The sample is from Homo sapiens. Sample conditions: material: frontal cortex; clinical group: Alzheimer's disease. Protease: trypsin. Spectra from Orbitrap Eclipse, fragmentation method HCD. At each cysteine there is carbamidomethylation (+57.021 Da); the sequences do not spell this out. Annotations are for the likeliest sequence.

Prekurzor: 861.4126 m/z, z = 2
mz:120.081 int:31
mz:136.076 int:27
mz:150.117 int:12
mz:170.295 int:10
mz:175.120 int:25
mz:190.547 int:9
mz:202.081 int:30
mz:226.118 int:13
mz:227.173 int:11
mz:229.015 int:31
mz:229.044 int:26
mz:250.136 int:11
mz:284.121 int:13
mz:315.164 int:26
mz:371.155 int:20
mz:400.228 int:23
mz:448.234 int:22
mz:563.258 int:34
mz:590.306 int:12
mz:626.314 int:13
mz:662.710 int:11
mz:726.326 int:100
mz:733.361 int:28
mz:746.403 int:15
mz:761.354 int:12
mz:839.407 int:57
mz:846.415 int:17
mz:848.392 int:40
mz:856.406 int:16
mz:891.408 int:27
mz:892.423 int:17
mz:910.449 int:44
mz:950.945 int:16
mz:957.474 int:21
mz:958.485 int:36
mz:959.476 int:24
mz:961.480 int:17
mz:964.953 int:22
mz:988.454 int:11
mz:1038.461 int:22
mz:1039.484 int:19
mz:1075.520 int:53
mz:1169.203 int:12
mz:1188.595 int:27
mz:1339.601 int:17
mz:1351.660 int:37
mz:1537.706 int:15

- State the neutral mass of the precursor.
  From (m/z − 1.00728) × 2 we get 1720.811 Da.

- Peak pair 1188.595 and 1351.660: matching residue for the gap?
  Gap 163.065: tyrosine (Y), residue mass 163.063.

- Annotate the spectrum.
  y1 +R at 175.120 | y4 +PGA at 400.228 | y7 +FGE at 733.361 | y8 +D at 848.392 | y9 +I at 961.480 | y10 +N at 1075.520 | y11 +I at 1188.595 | y12 +Y at 1351.660 | y14 +GE at 1537.706 | b4 at 371.155 | b7 +YIN at 761.354 | b8-18 at 856.406 | int PGA at 226.118 | int PGE at 284.121 | Imm-F at 120.081 | Imm-Y at 136.076

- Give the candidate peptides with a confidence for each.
  SPGEYINIDFGEPGAR, secure

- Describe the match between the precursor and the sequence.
  The m/z calculates to 861.4101, so the error is +2.9 ppm.

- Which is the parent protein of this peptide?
  Insulin receptor substrate 2 (IRS2, Q9Y4H2), residues 915 to 930.